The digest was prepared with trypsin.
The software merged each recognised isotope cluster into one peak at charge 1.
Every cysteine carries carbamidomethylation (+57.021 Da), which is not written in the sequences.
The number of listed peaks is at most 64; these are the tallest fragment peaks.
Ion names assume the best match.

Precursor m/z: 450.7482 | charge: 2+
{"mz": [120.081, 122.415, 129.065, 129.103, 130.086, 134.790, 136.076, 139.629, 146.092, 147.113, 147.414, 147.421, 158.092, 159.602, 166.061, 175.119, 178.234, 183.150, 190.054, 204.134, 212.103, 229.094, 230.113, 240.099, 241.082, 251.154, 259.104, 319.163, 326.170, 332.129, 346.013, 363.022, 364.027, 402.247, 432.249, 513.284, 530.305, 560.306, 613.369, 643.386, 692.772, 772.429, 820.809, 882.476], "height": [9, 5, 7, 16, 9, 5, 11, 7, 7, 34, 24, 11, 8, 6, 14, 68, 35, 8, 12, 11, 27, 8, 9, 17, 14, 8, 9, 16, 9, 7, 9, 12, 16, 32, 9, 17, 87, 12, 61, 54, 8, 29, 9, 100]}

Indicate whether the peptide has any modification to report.
No, none.

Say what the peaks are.
y1-NH3 158.092
y1 175.119
a2 230.113
b2-H2O 240.099
b2-NH3 241.082
y3 402.247
y4-NH3 513.284
y4 530.305
y5 643.386
y6 772.429

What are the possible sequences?
QEIQNIR
Estimated probability: 98%